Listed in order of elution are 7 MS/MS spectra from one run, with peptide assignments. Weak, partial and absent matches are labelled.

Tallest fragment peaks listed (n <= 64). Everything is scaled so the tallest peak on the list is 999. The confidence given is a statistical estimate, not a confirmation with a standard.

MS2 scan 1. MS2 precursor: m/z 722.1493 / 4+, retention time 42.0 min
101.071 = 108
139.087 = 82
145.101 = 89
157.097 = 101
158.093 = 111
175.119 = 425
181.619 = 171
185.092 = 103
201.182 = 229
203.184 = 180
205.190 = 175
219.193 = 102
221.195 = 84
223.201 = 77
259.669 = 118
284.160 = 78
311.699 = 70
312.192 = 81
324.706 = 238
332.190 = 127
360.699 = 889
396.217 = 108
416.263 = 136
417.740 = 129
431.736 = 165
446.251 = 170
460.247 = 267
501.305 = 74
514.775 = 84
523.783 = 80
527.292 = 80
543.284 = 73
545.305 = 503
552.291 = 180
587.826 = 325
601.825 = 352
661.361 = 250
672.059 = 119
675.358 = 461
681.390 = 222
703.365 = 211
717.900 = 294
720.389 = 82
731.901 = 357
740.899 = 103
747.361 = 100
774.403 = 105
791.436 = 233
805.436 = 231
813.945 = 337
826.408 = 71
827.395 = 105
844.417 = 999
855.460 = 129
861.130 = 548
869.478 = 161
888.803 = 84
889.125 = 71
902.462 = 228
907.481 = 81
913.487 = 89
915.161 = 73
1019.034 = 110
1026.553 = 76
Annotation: 101.071 immonium Q, 157.097 PS-CO internal, 158.093 y1-NH3, 175.119 y1, 185.092 PS internal, 284.160 PSV internal, 360.699 b3++, 396.217 b4++, 416.263 y3, 460.247 b5++, 527.292 y4-H2O, 543.284 b7-H2O++, 545.305 y4, 552.291 b7++, 601.825 b8++, 675.358 b9++, 681.390 b12+++, 703.365 b3-NH3, 717.900 p-NH3++++, 720.389 b3, 731.901 b10++, 747.361 y6, 774.403 b4-NH3, 791.436 b4, 805.436 b11++, 826.408 y7-H2O, 827.395 y7-NH3, 844.417 y7, 902.462 b5-NH3
Likeliest peptide: (itraq8)-RSD(cam)AQPSVFLFK(itraq8)PSDEQLR (favoured)

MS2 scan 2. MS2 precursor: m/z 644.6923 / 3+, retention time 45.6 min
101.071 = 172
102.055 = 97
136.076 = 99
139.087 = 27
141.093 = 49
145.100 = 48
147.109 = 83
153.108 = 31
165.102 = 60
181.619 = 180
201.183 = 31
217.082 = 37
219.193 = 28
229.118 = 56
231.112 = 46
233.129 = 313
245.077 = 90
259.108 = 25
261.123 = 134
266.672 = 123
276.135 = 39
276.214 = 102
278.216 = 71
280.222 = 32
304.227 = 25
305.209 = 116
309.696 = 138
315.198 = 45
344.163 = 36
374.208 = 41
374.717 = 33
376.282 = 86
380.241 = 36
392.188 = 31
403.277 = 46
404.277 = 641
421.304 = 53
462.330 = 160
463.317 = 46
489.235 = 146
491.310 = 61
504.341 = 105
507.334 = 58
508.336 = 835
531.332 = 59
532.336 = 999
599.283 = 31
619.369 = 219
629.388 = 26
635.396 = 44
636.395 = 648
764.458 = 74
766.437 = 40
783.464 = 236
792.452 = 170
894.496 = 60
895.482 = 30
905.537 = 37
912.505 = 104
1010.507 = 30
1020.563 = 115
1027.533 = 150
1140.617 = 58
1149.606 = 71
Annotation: none
Likeliest peptide: no reliable match

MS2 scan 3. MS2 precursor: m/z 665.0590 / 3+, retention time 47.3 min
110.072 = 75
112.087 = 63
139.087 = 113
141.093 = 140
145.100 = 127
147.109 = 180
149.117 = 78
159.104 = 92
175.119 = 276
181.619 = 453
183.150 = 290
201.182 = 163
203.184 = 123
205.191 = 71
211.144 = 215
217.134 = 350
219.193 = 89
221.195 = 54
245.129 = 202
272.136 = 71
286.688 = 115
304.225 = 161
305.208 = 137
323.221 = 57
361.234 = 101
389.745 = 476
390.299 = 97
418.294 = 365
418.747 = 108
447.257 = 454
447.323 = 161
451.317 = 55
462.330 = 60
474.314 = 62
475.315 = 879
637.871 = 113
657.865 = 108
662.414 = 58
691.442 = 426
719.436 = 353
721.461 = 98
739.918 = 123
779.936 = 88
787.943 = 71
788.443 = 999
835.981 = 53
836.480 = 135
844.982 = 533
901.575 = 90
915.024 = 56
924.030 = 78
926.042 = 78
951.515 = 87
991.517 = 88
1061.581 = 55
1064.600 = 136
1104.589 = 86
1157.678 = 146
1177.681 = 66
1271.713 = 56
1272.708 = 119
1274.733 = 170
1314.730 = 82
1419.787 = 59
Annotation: none
Likeliest peptide: unassigned

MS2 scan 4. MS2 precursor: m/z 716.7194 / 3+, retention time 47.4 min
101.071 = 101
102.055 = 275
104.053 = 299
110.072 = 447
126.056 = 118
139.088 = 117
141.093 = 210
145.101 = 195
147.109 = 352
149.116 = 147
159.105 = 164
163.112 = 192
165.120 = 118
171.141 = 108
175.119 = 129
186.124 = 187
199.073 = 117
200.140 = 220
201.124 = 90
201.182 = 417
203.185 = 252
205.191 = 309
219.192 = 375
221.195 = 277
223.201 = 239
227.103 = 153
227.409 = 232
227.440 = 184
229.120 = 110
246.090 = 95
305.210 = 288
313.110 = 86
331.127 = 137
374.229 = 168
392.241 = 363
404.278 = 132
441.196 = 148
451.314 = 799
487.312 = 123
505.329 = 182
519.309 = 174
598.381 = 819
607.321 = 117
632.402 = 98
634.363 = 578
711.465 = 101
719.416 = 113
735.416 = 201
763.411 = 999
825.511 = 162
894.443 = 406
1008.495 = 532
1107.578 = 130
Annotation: 102.055 immonium E, 104.053 immonium M, 246.090 MN internal, 305.210 cleaved tag, 392.241 b1, 451.314 y1, 487.312 b2-H2O, 505.329 b2, 598.381 y2, 634.363 b3, 711.465 y3, 735.416 a4, 763.411 b4, 825.511 y4, 894.443 b5, 1008.495 b6, 1107.578 b7
Likeliest peptide: (itraq8)-SLEEMNVN(deam)TNIFK(itraq8) (favoured); alternatively (itraq8)-SLEEMNVNTNIFK(itraq8) picked at isotope +1 (outside chance)
The extra dalton could be deamidation or an isotope peak.

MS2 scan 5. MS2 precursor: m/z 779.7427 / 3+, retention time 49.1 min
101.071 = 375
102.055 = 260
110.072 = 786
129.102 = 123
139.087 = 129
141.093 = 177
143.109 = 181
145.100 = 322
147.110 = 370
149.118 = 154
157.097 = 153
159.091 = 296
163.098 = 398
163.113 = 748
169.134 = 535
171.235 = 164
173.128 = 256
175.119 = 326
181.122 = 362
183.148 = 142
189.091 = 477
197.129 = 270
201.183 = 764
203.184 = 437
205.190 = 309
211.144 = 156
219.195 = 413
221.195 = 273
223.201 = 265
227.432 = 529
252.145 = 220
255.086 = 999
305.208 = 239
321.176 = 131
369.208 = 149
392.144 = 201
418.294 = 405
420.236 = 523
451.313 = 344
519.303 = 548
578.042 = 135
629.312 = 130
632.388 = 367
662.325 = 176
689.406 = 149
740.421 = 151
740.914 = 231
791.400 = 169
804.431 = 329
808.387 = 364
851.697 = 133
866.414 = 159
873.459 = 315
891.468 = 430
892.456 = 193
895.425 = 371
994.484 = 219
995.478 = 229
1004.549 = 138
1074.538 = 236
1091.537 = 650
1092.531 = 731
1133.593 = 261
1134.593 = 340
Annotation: 101.071 immonium Q, 175.119 y1, 420.236 b1, 519.303 b2, 632.388 b3, 689.406 b4, 804.431 b5, 808.387 y8, 873.459 b6-H2O, 891.468 b6, 895.425 y9, 994.484 y10, 1004.549 b7, 1091.537 y11, 1092.531 y11 isotope
Likeliest peptide: (itraq8)-DVLGDSLQLPVSPSSSTSSR picked at isotope +1 (uncertain); alternatively (itraq8)-DVLGDSLQ(deam)LPVSPSSSTSSR (uncertain)
The extra dalton could be deamidation or an isotope peak.

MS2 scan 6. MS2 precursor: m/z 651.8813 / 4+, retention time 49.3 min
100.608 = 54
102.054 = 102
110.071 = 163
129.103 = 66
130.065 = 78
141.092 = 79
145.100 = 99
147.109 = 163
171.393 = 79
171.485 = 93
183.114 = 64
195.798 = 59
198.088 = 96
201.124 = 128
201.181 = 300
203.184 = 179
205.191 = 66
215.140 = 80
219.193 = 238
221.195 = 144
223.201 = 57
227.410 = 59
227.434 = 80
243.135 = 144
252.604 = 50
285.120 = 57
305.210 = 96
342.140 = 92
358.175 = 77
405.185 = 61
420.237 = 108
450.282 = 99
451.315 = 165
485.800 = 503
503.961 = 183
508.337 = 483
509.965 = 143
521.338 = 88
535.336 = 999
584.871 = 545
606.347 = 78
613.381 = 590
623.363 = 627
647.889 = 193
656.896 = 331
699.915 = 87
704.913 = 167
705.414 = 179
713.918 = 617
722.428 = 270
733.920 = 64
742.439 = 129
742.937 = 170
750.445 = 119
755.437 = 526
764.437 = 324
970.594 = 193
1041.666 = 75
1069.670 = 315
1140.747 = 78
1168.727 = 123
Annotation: 102.054 immonium E, 215.140 TI internal, 305.210 cleaved tag, 420.237 b1, 450.282 b5++, 451.315 y1, 485.800 b6++, 508.337 y2, 535.336 b7++, 584.871 b8++, 613.381 b9++, 623.363 y3, 647.889 b10-H2O++, 656.896 b10++, 704.913 b11-H2O++, 705.414 y4-NH3, 713.918 b11++, 722.428 y4, 755.437 b12-H2O++, 764.437 b12++, 970.594 b6, 1041.666 a7, 1069.670 b7, 1168.727 b8
Likeliest peptide: (itraq8)-DRLPLAVVGSNTIIEVN(deam)GK(itraq8) (probable)

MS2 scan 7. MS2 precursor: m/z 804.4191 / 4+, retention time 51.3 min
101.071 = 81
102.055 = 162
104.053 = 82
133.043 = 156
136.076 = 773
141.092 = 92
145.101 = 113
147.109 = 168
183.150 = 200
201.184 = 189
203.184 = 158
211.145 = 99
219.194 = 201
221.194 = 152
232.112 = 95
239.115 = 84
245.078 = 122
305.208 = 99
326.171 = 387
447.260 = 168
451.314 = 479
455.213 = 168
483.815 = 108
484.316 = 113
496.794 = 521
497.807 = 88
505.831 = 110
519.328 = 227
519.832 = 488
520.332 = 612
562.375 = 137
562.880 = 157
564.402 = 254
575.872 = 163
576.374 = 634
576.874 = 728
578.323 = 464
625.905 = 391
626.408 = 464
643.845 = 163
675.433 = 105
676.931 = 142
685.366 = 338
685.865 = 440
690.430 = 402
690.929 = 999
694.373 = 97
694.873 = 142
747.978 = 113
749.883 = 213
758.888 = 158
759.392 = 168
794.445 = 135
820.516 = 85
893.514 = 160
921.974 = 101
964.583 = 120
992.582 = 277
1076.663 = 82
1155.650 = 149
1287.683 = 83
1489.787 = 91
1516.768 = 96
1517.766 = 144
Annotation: 101.071 immonium Q, 102.055 immonium E, 104.053 immonium M, 133.043 immonium C(cam), 136.076 immonium Y, 326.171 PID internal, 447.260 b5++, 451.314 y1, 455.213 EPID internal, 496.794 b6++, 564.402 y2, 578.323 b7++, 643.845 b8++, 675.433 y3-NH3, 685.366 b9-H2O++, 685.865 b9-NH3++, 694.373 b9++, 694.873 b9++ isotope, 749.883 b10-H2O++, 758.888 b10++, 759.392 b10++ isotope, 794.445 b4, 820.516 y4, 893.514 b5, 964.583 a6, 992.582 b6, 1155.650 b7, 1516.768 b10, 1517.766 b10 isotope
Likeliest peptide: (itraq8)-RGFEVVYMTEPIDEYC(cam)VQQLK(itraq8) picked at isotope +2 (secure)

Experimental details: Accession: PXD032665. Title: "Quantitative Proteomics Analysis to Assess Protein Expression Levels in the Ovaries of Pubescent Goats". Derived from Capra hircus. Peptides were generated by digestion with trypsin. MS used: Q Exactive HF.